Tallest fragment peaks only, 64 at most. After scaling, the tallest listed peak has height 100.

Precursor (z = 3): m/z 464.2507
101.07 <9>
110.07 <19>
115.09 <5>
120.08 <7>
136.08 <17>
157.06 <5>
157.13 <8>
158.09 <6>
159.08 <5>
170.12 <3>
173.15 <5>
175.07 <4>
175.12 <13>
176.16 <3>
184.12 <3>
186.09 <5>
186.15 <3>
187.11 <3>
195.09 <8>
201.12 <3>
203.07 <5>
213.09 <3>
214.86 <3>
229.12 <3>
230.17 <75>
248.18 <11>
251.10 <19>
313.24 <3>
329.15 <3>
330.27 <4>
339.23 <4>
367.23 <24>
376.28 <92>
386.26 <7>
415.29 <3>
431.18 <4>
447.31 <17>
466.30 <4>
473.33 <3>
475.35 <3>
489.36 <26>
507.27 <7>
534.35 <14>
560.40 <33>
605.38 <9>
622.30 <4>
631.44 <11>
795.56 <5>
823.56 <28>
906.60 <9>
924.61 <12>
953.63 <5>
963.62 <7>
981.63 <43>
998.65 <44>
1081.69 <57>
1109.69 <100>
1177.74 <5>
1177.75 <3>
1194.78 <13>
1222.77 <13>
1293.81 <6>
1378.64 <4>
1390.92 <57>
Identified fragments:
376.28 → y1 +K(+229.16)
447.31 → y2 +A
534.35 → y3 +S
605.38 → y4 +A
203.07 → b2 +SD
431.18 → b4 +ID
175.07 → a2
230.17 → cleaved tag
Matches:
- SDIDVNAAASAK(+229.16) [99%]
Modified residues: a TMT 6/10/11-plex tag on K12
Bond coverage: 6 of 11
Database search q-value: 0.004
Source protein: CLIP-associating protein 1 (CLASP1, Q7Z460)
Location: 600-611
Taxon: Homo sapiens
Order not shown by the fragments: S1-D2, I3-D4, V5-A8

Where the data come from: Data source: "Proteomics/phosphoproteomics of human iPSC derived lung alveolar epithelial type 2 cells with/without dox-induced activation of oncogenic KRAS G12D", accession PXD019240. The sample comes from Homo sapiens. Digested with trypsin. Source instrument: Q Exactive HF-X. The software merged each recognised isotope cluster into one peak at charge 1.